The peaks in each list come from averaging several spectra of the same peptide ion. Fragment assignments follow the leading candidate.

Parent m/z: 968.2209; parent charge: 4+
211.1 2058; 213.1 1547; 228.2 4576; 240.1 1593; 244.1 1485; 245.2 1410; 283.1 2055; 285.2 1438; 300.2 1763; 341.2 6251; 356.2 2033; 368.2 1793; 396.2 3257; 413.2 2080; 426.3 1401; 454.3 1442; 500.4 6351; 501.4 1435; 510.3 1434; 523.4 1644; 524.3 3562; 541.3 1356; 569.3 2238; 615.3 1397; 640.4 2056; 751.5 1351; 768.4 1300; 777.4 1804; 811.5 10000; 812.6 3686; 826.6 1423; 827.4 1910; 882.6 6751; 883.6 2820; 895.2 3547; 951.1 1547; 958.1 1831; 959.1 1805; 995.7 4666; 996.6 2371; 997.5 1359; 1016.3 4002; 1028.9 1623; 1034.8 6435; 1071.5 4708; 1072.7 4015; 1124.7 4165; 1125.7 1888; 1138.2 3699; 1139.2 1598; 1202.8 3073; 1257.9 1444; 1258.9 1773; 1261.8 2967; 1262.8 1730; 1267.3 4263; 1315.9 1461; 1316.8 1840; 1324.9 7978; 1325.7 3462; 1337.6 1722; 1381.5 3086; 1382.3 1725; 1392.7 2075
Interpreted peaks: 500.4 -> y4 | 615.3 -> y5 +D | 811.5 -> y7 +PV | 882.6 -> y8 +A | 995.7 -> y9 +L | 1124.7 -> y10 +E | 1261.8 -> y11 +H | 1392.7 -> y12 +M | 826.6 -> y14^2 +VC(+57.02) | 895.2 -> y15^2 +H | 1016.3 -> y17^2 +N(+0.98)Q | 1324.9 -> y22^2 | 1381.5 -> y23^2 +I | 1034.8 -> y26^3 +PDQ | 1257.9 -> y32^3 | 228.2 -> b2 +VQ | 356.2 -> b3 +Q | 413.2 -> b4 +G | 640.4 -> b6 +NL | 768.4 -> b7 +Q | 1258.9 -> y21-H2O^2 | 211.1 -> b2-NH3 | 396.2 -> b4-NH3 | 510.3 -> b5-NH3 | 751.5 -> b7-NH3 | 501.4 -> y4 13C | 812.6 -> y7 13C | 883.6 -> y8 13C | 996.6 -> y9 13C | 1125.7 -> y10 13C | 1262.8 -> y11 13C
Possible sequences:
  VQQGNLQPDQIDEEMLN(+0.98)QHVC(+57.02)MHELAPVDLVIR: 0.90
  VQQGN(+0.98)LQPDQIDEEMLNQHVC(+57.02)MHELAPVDLVIR: 0.05
Mods: deamidation on N17 and carbamidomethylation on C21
Intensity explained: 58%
Backbone bonds with an ion: 19 of 32
From protein: Ditrans,polycis-undecaprenyl-diphosphate synthase ((2E,6E)-farnesyl-diphosphate specific) (ispU, P60472)
Protein positions: 162-194
Order not shown by the fragments: N5-L6, P8-Q10, D12-L16, N17-Q18, V20-C21, P27-V28, L30-R33

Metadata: Taxon: Escherichia coli. Fragment ions were generated by HCD. MS2 resolution: low (0.5 m/z tolerance).